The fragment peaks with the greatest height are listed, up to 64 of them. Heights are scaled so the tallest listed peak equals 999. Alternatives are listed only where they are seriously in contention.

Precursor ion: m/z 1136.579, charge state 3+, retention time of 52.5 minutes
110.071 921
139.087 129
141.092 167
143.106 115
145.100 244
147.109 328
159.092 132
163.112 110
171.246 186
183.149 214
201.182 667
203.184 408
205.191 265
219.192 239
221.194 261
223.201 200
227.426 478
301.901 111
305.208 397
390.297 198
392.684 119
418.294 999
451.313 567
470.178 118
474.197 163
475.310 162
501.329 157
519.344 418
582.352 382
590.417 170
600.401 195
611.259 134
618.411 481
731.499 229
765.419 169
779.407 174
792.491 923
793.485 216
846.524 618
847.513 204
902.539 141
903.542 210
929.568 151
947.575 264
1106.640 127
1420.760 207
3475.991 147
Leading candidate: (itraq8)-LTVIDTPGFGDHINNENC(cam)WQPIMK(itraq8) [secure]
Calculated monoisotopic mass: 3406.7263 Da
Intensity explained: 57%
Bond coverage: 12 of 23
Residues whose order the peaks leave open: P7-D11, I13-C18, W19-Q20, P21-I22
Labelled peaks:
- 451.313: y1
- 582.352: y2
- 792.491: y4
- 1106.640: y6
- 418.294: b1
- 519.344: b2
- 618.411: b3
- 731.499: b4
- 846.524: b5
- 947.575: b6
- 1420.760: b11
- 779.407: b12 2+
- 903.542: y5-NH3
- 501.329: b2-H2O
- 600.401: b3-H2O
- 929.568: b6-H2O
- 390.297: a1
- 590.417: a3
- 474.197: int. PGFGD
- 611.259: int. PGFGDH
- 110.071: imm(H)
- 159.092: imm(W)

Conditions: The sample originates from Capra hircus. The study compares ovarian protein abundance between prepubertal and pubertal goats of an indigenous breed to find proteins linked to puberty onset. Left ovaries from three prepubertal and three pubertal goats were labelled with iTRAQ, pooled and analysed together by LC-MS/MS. Experimental condition: strain: Anhui white goat; material: ovary; itraq mix: prepubertal and pubertal ovaries. The protein sample was treated with trypsin for digestion. Tandem mass spectra were obtained on Q Exactive HF.